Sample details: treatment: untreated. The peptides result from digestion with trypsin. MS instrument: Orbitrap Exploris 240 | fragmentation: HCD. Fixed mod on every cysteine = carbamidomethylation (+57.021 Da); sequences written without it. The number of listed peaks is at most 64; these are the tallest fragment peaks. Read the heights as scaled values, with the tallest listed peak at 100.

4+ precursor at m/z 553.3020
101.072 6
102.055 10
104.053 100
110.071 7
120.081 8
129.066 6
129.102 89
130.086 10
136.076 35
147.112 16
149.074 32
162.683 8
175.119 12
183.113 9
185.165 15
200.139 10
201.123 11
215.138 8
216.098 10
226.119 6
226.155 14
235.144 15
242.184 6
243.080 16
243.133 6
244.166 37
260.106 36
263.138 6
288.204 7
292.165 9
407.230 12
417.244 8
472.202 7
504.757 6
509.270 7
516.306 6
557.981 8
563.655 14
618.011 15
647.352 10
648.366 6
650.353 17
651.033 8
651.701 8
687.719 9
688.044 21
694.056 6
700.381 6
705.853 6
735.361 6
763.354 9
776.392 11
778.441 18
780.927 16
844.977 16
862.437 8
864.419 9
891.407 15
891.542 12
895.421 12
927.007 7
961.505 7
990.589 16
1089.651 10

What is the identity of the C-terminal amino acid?
Residue: lysine (K).

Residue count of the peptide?
The peptide is 18 residues long.

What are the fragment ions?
{"147.112": "y1", "244.166": "y2", "407.230": "y3", "650.353": "y5", "778.441": "y6", "891.542": "y7", "990.589": "y8", "1089.651": "y9", "844.977": "y14²⁺", "563.655": "y14³⁺", "618.011": "y15³⁺", "651.033": "y16³⁺", "260.106": "b2", "780.927": "b13²⁺", "129.102": "y1-H2O", "130.086": "y1-NH3", "226.155": "y2-H2O", "243.080": "b2-NH3", "235.144": "VY-CO internal", "242.184": "IK internal", "263.138": "VY internal", "292.165": "YK internal", "472.202": "DEQV internal", "101.072": "Q immonium", "102.055": "E immonium", "104.053": "M immonium", "136.076": "Y immonium"}

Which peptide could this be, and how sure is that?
{"MQVYKDEQVVVIKDKYPK": 0.99}

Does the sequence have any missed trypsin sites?
3 (after K5, K13 and K15).

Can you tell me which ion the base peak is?
The peak at m/z 104.053 is the ion M immonium, which here means the immonium ion of methionine.

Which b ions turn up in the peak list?
b2 and b13.

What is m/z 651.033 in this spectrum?
Peak at m/z 651.033, assigned y16³⁺: the last 16 residues (VYKDEQVVVIKDKYPK), charge 3+.